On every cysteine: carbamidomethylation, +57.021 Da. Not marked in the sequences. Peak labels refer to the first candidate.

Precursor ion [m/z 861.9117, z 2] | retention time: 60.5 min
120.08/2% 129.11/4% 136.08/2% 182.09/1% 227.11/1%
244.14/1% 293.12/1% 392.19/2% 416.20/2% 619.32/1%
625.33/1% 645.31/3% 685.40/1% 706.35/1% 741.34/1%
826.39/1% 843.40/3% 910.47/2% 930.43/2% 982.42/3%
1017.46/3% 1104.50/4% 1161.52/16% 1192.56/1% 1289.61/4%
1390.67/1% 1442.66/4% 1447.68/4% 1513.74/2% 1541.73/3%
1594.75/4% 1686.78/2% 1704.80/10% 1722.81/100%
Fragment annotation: 625.33 = y5 | 843.40 = y7 | 930.43 = y8 | 1017.46 = y9 | 1104.50 = y10 | 1161.52 = y11 | 1289.61 = y12 | 645.31 = y12^2+ | 1390.67 = y13 | 1447.68 = y14 | 1594.75 = y15 | 826.39 = y16^2+ | 619.32 = b7 | 706.35 = b8 | 1442.66 = b15 | 1541.73 = b16 | 1513.74 = a16 | 1722.81 = prec
Assignment: AGFGTKGSSSSMTSRVY (high)
Calculated mass: 1721.8043 Da | Precursor mass error: +2.6 ppm | Backbone bonds with an ion: 13 of 16 | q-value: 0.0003 | Protein match: Desmin (Des, P31001) | Location: 38-54 | Organism: Mus musculus | Observed mass: 1721.809 Da | Stretches of unproven order: S11-M12, T13-R15

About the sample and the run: Taxonomy: Mus musculus. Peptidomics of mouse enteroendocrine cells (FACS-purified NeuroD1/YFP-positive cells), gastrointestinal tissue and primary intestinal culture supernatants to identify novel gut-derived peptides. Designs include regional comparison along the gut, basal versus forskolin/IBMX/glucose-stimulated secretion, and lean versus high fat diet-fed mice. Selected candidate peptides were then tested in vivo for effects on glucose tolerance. Keep in mind that nobody digested this sample with a protease before measuring it. The data come from Q Exactive.